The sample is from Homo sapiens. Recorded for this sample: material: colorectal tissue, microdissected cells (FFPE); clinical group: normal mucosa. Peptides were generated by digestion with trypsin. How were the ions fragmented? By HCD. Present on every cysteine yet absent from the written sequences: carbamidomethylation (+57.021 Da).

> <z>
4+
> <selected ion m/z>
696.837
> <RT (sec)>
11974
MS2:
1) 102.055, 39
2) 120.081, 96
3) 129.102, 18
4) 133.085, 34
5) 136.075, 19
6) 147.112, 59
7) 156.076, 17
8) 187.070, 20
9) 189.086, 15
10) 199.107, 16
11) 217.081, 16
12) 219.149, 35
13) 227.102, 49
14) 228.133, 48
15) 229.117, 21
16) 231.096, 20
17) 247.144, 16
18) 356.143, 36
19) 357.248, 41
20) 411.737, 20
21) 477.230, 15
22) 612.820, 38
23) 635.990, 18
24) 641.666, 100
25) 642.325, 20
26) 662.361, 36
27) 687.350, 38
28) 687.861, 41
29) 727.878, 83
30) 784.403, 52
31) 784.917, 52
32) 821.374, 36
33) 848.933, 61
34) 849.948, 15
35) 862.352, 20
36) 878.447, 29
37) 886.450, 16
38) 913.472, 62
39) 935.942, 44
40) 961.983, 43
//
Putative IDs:
#1 LNFN[Deamidated]GEGEPEELMVDNWRPAQPLK (75%)
#2 LN[Deamidated]FNGEGEPEELMVDNWRPAQPLK (15%)
Protein: Carbonic anhydrase 2 (CA2, P00918)
Position in protein: 228-251
Protein's organism: Homo sapiens
Neutral mass: 2783.319 Da
Fragment annotation (top candidate): immonium E = 102.055, immonium F = 120.081, y1-H2O = 129.102, y1 = 147.112, internal GE = 187.070, internal EP-CO = 199.107, internal EP = 227.102, b2 = 228.133, internal EPE = 356.143, y3 = 357.248, y10 2+ = 612.820, y16 3+ = 641.666, y11 2+ = 662.361, y12 2+ = 727.878, y14 2+ = 848.933, b8 = 862.352, y15 2+ = 913.472, y16 2+ = 961.983